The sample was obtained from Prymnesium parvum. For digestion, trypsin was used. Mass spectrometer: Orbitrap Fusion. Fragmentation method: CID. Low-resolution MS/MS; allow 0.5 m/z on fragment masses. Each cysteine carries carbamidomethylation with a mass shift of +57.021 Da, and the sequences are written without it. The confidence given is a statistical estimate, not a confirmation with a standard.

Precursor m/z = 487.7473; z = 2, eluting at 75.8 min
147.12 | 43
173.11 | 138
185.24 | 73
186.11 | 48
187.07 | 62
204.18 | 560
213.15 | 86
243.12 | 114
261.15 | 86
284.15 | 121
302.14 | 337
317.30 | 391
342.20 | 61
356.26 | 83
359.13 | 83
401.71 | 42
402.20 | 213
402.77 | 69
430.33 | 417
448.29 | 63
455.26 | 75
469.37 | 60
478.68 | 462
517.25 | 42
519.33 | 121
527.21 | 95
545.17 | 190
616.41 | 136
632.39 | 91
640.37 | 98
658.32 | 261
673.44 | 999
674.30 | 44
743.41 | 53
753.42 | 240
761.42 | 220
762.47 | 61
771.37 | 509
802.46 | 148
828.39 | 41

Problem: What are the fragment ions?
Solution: 673.44 -> y6; 204.18 -> y2; 771.37 -> b7; 478.68 -> p-18(2+); 430.33 -> y4; 317.30 -> y3; 302.14 -> b3; 658.32 -> b6; 753.42 -> b7-18; 545.17 -> b5; 802.46 -> y7; 173.11 -> b2; 616.41 -> y5; 284.15 -> b3-18; 640.37 -> b6-18; 527.21 -> b5-18; 359.13 -> b4; 187.07 -> y2-17; 743.41 -> a7; 674.30 -> y6 isotope; 147.12 -> y1; 401.71 -> y7(2+); 517.25 -> a5; 828.39 -> b8

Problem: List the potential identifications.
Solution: {"DGEGWIIGK": 0.99}

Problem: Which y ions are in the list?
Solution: y1, y2, y3, y4, y5, y6 and y7.

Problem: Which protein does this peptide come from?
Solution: Photosynthesis system II assembly factor Ycf48/Hcf136-like domain-containing protein (AB1Y20_020750, A0AB34K0B2), residues 136 to 144.

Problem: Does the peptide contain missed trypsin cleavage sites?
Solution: Zero.

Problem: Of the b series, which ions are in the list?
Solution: b2, b3, b4, b5, b6, b7 and b8.